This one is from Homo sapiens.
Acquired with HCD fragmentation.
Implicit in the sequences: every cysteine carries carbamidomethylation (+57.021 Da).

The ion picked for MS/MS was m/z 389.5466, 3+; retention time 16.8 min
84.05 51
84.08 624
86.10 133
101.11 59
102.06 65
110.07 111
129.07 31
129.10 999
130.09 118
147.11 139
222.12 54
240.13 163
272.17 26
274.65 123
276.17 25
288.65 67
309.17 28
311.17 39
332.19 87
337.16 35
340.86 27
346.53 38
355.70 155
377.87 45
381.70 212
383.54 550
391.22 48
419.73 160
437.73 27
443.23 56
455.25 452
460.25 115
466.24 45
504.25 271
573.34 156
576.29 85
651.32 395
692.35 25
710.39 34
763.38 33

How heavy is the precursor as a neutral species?
The expression (m/z − 1.00728) × 3 evaluates to 1165.618 Da.

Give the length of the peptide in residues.
A total of 12 residues.

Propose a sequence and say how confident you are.
EKAGAHLQGGAK - 0.99

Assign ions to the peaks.
imm E-H2O (84.05) | imm K-NH3 (84.08) | imm L/I (86.10) | imm K (101.11) | a1 (102.06) | imm H (110.07) | AG internal (129.07) | y1-H2O (129.10) | y1-NH3 (130.09) | y1 (147.11) | b2-H2O (240.13) | b6-H2O^2+ (288.65) | b3-H2O (311.17) | y4 (332.19) | AGAH internal (337.16) | y11^3+ (346.53) | y7^2+ (355.70) | precursor-H2O^3+ (383.54) | y8^2+ (391.22) | y9^2+ (419.73) | b9-H2O^2+ (437.73) | y5-NH3 (443.23) | y10^2+ (455.25) | y5 (460.25) | b10-H2O^2+ (466.24) | y6 (573.34) | b6-H2O (576.29) | y7 (710.39)